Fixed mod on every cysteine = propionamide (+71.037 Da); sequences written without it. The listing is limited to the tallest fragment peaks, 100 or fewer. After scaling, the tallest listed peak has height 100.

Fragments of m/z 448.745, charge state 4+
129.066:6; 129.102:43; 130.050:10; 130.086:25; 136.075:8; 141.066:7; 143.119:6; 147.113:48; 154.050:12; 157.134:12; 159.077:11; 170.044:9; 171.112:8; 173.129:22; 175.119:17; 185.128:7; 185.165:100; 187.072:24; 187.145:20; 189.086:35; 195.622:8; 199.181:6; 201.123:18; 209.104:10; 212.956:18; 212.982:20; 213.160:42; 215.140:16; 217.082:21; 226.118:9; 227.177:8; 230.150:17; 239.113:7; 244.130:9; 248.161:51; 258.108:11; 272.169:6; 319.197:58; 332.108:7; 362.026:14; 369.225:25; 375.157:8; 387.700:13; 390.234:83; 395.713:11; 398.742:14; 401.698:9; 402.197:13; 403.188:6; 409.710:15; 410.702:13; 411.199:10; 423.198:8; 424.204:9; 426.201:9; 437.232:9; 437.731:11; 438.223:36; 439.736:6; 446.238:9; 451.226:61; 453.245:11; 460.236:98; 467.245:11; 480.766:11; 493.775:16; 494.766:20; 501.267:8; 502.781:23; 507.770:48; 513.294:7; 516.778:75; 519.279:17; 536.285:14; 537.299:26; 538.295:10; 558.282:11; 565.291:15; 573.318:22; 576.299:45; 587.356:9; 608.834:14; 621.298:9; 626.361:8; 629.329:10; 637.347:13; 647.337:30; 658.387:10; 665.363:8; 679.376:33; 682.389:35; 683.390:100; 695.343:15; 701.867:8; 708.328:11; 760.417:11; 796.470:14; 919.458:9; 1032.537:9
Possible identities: {"VLEHTTHTLLAGEAATK": "99%"}
Modified residues: none
Formula: C78H130N22O26
Calculated monoisotopic mass: 1790.9527 Da
Species: Bos taurus
Precursor neutral mass: 1790.951 Da
Annotation:
129.066 → internal-AG
129.102 → y1-H2O
130.086 → y1-NH3
147.113 → y1
157.134 → internal-LA-CO
159.077 → internal-GE-CO
185.128 → internal-LA
185.165 → a2
187.072 → internal-GE
187.145 → internal-TL-CO
195.622 → y4++
199.181 → internal-LL-CO
213.160 → b2
215.140 → internal-TL
226.118 → internal-AAT-H2O
227.177 → internal-LL
230.150 → y2-H2O
239.113 → internal-HT
244.130 → internal-AAT
248.161 → y2
258.108 → internal-AGE
319.197 → y3
390.234 → y4
409.710 → b7++
451.226 → b8-H2O++
453.245 → internal-THTL
460.236 → b8++
501.267 → y5-H2O
507.770 → b9-H2O++
516.778 → b9++
519.279 → y5
558.282 → y6-H2O
573.318 → b10++
576.299 → y6
608.834 → b11++
629.329 → y7-H2O
637.347 → b12++
647.337 → y7
701.867 → b13++
760.417 → y8
919.458 → b8
1032.537 → b9

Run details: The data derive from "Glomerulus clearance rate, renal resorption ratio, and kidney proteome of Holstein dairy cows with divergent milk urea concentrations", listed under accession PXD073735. Organism(s): Bos taurus. The sample: strain: German Holstein; material: kidney cortex and medulla; medium: total mixed ration, 15% crude protein. The proteins had been digested by trypsin. Acquisition was done on Q Exactive HF.